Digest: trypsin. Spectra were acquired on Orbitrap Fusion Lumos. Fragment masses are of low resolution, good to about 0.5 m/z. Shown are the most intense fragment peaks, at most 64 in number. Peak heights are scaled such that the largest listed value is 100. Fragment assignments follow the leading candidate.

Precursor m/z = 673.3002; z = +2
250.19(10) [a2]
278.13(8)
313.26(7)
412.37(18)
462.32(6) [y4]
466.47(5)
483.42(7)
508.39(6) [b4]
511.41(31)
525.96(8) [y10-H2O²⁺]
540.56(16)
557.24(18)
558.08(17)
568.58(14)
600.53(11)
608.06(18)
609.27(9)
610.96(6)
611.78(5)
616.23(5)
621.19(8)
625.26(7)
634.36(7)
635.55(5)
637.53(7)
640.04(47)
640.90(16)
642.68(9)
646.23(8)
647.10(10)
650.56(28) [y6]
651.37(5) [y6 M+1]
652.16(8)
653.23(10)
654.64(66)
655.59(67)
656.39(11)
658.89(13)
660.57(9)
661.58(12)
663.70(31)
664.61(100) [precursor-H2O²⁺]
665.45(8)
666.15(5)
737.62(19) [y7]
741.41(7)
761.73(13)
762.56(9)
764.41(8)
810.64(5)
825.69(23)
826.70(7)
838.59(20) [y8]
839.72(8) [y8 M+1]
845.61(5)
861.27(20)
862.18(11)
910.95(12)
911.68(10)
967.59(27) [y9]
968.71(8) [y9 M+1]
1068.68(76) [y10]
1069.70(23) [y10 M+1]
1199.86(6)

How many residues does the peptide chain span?
Length: 12 residues.

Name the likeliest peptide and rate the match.
NYTETSGMDTVK, 0.99

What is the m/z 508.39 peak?
Ion: b4. m/z: 508.39. Corresponds to the first 4 residues (NYTE), charge 1+.

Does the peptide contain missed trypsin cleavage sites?
None.

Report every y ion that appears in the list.
y4, y6, y7, y8, y9 and y10.